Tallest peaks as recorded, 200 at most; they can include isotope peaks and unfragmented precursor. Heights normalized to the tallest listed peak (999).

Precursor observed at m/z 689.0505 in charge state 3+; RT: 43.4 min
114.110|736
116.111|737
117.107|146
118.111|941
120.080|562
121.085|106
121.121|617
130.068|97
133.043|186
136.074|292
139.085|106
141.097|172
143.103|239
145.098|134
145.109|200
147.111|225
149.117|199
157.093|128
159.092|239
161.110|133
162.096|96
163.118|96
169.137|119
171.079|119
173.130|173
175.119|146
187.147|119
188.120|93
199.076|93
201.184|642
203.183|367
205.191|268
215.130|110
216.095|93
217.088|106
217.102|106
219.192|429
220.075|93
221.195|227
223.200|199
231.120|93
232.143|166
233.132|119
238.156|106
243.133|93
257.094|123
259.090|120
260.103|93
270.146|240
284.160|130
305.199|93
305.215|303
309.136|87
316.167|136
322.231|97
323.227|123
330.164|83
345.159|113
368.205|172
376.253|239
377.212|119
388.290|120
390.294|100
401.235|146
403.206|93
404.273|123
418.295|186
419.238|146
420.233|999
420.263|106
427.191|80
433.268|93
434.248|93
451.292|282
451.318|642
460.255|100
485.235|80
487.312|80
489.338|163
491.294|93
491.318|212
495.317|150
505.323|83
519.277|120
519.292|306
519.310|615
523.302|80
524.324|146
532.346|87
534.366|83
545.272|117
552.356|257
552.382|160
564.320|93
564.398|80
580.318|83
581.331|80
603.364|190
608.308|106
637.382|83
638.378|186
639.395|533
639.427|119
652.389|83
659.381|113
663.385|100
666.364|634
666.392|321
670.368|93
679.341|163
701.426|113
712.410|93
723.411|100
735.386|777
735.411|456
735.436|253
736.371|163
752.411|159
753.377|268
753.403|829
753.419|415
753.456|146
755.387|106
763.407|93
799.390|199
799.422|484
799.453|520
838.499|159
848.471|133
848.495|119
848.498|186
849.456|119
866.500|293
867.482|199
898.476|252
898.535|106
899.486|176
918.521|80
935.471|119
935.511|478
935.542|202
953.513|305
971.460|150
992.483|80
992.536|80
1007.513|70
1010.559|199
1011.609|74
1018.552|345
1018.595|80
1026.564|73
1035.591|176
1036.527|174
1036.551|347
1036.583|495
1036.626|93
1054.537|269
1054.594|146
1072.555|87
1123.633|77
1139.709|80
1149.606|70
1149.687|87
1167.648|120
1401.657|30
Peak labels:
114.110  tag reporter
116.111  tag reporter
117.107  tag reporter
118.111  tag reporter
121.121  tag reporter
133.043  Imm-C(cam)
401.235  int STLV
420.233  b1
451.318  y1
491.318  a2
519.310  b2
552.356  y2
638.378  a3
639.395  y3
666.364  b3
735.386  b4-H2O
753.403  b4
799.422  y4
848.471  b5-H2O
866.500  b5
898.476  y5
899.486  y5 M+1
935.511  b6-H2O
953.513  b6
1036.551  b7-H2O
1167.648  b8
Sequence: [iTRAQ8plex]-DVFSISTLVC[Carbamidomethyl]STK[iTRAQ8plex], probability 0.99
Mods: an iTRAQ 8-plex tag on the N-terminus, carbamidomethylation on C10 and an iTRAQ 8-plex tag on K13; Precursor error: -4.3 ppm; Explained intensity: 35%; Cleavages seen: 11 of 12; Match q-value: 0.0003; Taxon: Felis catus; Residues the ladder does not order: T7-L8

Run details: The material is from Felis catus. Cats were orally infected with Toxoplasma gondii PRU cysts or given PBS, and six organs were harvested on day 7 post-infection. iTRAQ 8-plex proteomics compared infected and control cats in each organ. Experimental condition: time: 7 days post-infection. Digestion of the proteins employed trypsin. Measured on TripleTOF 5600.